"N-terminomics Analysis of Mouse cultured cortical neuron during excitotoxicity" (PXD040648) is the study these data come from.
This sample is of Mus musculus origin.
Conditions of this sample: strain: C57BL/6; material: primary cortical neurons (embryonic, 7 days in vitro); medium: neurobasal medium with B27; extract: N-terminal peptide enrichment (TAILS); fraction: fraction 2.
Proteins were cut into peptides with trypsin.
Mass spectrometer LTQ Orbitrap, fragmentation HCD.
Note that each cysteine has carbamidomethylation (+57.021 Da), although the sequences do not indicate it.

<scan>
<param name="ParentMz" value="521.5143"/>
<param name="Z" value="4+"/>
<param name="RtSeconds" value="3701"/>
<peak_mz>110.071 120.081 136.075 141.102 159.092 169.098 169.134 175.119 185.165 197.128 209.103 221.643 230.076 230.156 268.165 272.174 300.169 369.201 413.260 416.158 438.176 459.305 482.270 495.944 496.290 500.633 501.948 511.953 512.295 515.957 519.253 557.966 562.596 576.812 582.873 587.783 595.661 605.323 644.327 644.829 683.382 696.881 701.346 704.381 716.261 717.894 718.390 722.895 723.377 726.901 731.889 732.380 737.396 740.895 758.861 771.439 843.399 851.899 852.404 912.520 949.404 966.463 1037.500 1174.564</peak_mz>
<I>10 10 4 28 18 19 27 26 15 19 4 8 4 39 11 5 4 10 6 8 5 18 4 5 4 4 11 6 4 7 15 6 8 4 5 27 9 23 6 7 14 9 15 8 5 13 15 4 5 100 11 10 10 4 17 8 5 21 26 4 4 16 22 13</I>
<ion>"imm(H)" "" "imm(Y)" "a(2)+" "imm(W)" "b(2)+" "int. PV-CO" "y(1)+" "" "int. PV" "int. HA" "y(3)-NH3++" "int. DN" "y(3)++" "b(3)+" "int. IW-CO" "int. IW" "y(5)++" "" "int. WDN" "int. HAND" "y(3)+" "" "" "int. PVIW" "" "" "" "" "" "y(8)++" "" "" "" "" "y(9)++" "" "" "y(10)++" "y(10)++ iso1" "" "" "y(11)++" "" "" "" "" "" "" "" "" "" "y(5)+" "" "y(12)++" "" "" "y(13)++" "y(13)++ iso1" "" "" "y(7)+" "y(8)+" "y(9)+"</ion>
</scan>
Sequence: APVIWDNIHANDYDQK(me2)R (prob. 85%) or something else (prob. 15%)
Modified residues: dimethylation on K16
Elemental formula: C93H139N27O28
Intensity explained: 57%
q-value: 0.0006
Protein: Protein O-GlcNAcase (Oga, Q9EQQ9)
Taxon: Mus musculus
Measured neutral mass: 2082.028 Da